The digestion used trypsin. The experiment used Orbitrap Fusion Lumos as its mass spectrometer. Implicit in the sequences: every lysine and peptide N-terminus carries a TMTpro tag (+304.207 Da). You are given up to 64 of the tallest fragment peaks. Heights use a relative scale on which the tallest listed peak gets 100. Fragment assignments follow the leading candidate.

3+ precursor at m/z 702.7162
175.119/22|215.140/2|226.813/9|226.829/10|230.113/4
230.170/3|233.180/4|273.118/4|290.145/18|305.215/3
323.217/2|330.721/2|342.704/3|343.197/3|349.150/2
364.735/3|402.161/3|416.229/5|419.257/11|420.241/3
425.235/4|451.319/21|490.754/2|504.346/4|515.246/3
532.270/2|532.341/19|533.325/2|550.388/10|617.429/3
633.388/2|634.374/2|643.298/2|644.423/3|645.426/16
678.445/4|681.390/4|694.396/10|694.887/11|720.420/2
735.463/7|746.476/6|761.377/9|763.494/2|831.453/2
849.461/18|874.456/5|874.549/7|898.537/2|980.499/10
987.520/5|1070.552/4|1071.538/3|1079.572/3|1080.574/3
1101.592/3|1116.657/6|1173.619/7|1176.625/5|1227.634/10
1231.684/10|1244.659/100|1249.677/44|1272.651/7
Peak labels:
- y1, 451.319
- y2, 550.388
- y3, 678.445
- y4, 735.463
- y5, 898.537
- b1, 419.257
- b2, 532.341
- b3, 633.388
- b4, 720.420
- b5, 849.461
- b6, 980.499
- b7, 1079.572
- b5-H2O, 831.453
- a2, 504.346
- YGQ internal, 349.150
- cleaved tag, 305.215
- b7+i, 1080.574
Candidate: NLTSQ(deam)MVEYGQVK
Estimated confidence: 98%
Chemical formula: C80[13C]14H154N18[15N]4O29S | Calculated monoisotopic mass: 2105.1324 Da | Mass error: -2.7 ppm | Bonds covered: 12 of 12 | Neutral mass: 2105.127 Da | Order not shown by the fragments: none